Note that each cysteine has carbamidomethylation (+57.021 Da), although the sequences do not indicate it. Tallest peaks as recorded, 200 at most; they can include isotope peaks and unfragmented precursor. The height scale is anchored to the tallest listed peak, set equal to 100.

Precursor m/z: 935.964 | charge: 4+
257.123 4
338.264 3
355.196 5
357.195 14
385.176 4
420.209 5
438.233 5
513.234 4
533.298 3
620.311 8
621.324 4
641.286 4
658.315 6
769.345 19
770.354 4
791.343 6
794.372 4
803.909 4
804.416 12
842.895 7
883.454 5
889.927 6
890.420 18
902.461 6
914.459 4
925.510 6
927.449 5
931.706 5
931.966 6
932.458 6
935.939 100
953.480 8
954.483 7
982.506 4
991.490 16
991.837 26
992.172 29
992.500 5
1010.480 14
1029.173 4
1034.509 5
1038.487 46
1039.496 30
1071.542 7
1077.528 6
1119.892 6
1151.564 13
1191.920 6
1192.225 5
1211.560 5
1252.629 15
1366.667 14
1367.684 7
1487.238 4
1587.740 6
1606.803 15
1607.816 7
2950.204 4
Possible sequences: {"APSEQQQPSESERPAGVPMKPGSLTLPFTCLGDTK": 0.90}
Calculated monoisotopic mass: 3739.8186 Da
Matched intensity: 38%
Bonds covered: 12 of 34
Taxon: Toxoplasma gondii
Observed mass: 3739.827 Da
Stretches of unproven order: A1-E4, P8-V17, P18-K20, P21-L24, P27-F28, T29-C30, G32-K35
Annotated peaks:
420.21	y4
533.30	y5
794.37	y7
1038.49	y9
1151.56	y10
1252.63	y11
1606.80	y15
803.91	y15^2
991.49	y28^3
385.18	b4
513.23	b5
641.29	b6
769.35	b7
889.93	b17^2
931.71	prec-NH3^4
257.12	internal QQ
355.20	internal PGSL
357.20	internal PMK
770.35	b7+i
1039.50	y9+i
1607.82	y15+i

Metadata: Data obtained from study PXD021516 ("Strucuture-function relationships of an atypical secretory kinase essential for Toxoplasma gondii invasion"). Source species: Toxoplasma gondii GT1. The peptides result from digestion with trypsin. Spectra from Q Exactive Plus.